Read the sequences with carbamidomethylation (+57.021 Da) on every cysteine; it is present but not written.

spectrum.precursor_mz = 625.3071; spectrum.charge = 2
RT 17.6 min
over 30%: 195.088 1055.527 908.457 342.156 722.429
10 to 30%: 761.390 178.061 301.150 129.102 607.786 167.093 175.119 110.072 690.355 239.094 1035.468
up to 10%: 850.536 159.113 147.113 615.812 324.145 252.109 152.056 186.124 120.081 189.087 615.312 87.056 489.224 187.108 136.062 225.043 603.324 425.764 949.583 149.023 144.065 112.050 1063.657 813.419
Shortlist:
1. GHFFASQTAQR 0.99
Calculated mass: 1248.6000 Da
Precursor error: -0.3 ppm
Intensity explained: 61%
Protein match: Insulin-like growth factor 2 mRNA-binding protein 2 (IGF2BP2, Q9Y6M1)
Location: 563-573
Organism: Homo sapiens
Peak identities:
mz,ion
110.072,imm H
120.081,imm F
167.093,a2+
175.119,y1+
195.088,b2+
301.150,internal QTA
342.156,b3+
489.224,b4+
603.324,y5+
690.355,y6+
761.390,y7+
908.457,y8+
1055.527,y9+

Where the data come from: The material is from Homo sapiens. Conditions of this sample: run type: fraction series; strain: Hep3B; material: cells; health: hepatocellular carcinoma; method: Q Exactive, data-dependent LC-MS/MS; fraction: fraction 9. MS/MS fragmentation: HCD.